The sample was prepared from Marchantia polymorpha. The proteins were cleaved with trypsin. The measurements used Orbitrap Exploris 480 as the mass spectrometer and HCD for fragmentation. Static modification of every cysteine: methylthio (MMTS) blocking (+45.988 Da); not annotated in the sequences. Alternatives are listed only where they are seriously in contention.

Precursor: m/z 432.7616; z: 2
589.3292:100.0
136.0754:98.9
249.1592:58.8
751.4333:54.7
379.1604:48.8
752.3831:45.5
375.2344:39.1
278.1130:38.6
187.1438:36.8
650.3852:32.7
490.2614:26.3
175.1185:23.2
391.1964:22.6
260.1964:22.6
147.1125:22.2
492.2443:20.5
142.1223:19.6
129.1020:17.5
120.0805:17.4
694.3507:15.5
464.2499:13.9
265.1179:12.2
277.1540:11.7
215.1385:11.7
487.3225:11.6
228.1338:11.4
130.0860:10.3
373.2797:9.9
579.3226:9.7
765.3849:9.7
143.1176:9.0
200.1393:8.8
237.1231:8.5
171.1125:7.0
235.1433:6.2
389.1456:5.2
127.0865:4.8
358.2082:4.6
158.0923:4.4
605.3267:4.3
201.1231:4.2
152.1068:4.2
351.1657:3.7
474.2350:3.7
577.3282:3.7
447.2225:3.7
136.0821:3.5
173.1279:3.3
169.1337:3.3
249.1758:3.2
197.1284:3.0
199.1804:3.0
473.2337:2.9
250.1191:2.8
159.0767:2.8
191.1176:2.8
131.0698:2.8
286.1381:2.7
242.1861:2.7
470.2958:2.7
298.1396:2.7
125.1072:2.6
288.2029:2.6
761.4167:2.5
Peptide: ITYNIIK (confidence 0.99)
Mods: none; Monoisotopic mass: 863.5117 Da; Explained intensity: 45%; Cleavages seen: 6 of 6; Residues the ladder does not order: none
Peaks accounted for:
129.1020	y1-H2O
130.0860	y1-NH3
136.0754	imm. Y
147.1125	y1
187.1438	a2
197.1284	b2-H2O
215.1385	b2
242.1861	y2-H2O
260.1964	y2
373.2797	y3
379.1604	internal TYN
391.1964	internal YNI
464.2499	a4
470.2958	y4-NH3
474.2350	b4-H2O
487.3225	y4
492.2443	b4
605.3267	b5
650.3852	y5
751.4333	y6
Another precursor seems to contribute: VADFGLSR (2+, m/z 432.73): b2 171.1125, y1 175.1185, b3 286.1381, y3 375.2344, y5 579.3226, y6 694.3507, y7 765.3849